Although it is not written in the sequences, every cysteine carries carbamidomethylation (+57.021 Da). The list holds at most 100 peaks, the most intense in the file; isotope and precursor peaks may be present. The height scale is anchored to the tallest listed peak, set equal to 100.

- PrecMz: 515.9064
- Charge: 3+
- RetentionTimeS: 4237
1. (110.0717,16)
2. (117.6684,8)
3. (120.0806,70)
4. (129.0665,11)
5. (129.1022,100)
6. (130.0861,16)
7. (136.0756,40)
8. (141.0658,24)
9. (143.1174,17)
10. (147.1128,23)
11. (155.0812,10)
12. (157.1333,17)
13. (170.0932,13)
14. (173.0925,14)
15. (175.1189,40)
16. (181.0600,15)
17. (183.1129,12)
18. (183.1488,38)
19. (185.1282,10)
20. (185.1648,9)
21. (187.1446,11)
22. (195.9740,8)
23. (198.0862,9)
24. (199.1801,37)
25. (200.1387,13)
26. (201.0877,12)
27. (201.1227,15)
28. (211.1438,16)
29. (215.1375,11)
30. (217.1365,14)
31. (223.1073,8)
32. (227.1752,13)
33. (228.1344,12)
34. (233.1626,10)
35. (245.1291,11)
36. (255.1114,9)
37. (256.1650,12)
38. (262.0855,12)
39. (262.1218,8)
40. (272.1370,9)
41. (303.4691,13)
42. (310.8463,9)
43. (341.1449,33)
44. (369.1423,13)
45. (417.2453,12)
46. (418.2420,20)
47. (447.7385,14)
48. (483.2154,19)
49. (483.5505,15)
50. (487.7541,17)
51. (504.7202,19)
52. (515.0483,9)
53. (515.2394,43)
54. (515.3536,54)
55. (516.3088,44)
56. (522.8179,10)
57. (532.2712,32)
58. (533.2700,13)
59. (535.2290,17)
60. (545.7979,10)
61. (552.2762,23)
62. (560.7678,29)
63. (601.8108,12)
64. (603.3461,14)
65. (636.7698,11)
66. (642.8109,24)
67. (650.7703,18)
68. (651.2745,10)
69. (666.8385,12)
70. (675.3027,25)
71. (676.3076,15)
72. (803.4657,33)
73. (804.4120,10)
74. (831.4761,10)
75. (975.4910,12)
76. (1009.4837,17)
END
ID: NM(ox)FQDSFKDIER
Match probability: 98%
Runners-up: -
Molecular formula: C66H100N18O23S
Error: +2.9 ppm
Backbone bonds with an ion: 6 of 11
Protein match: Terpene family molecule synthase (BATR1942_08880, A0ABM5LY68)
Taxon: Bacillus atrophaeus
Measured neutral mass: 1544.697 Da
Stretches of unproven order: N1-M2, F3-Q4, S6-K8, I10-E11
Annotation: 120.08 [imm F] | 175.12 [y1] | 532.27 [y4] | 560.77 [y9-17(2+)] | 642.81 [y10(2+)] | 1009.48 [y8] | 447.74 [y7(2+)] | 533.27 [y4 M+1] | 417.25 [y3] | 262.09 [b2] | 198.09 [b2-64]

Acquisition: organism=Bacillus atrophaeus ATCC 9372. Experimental condition: strain: ATCC 9372; material: spores; extract: SDS-PAGE single band, trypsin digest. For digestion, trypsin was used. MS/MS acquired on Q Exactive HF.